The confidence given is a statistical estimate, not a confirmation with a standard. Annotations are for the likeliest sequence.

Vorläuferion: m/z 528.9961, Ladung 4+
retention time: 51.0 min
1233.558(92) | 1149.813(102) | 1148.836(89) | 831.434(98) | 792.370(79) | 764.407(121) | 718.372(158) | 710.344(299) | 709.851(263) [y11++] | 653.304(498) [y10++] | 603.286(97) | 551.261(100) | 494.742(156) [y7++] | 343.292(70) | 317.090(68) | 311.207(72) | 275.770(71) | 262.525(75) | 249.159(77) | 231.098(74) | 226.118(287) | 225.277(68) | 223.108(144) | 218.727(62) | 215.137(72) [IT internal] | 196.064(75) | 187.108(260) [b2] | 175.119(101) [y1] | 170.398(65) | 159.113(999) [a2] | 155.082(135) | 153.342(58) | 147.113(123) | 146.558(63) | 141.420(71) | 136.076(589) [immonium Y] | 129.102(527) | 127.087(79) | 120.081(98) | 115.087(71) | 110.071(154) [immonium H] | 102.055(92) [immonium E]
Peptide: SVEESYITSEHC(cam)YQKPR (very likely, 90%)
Mods: carbamidomethylation on C12; Error: -1.4 ppm; Intensity explained: 46%; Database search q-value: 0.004; From protein: PHD finger protein 20 (Phf20, Q8BLG0); Location: 827-843; Organism: Mus musculus; Measured neutral mass: 2111.955 Da

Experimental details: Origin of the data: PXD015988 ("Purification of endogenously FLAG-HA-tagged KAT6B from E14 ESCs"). Organism(s): Mus musculus. Recorded for this sample: strain: E14 embryonic stem cells; material: nuclear extract; genotype: endogenous N-terminal FLAG-HA-tagged Kat6b; treatment: FLAG affinity purification, bait KAT6B; extract: anti-FLAG pull-down eluate, in-gel trypsin digest. Peptides were generated by digestion with trypsin. Instrument: Orbitrap Fusion Lumos; fragmentation: HCD.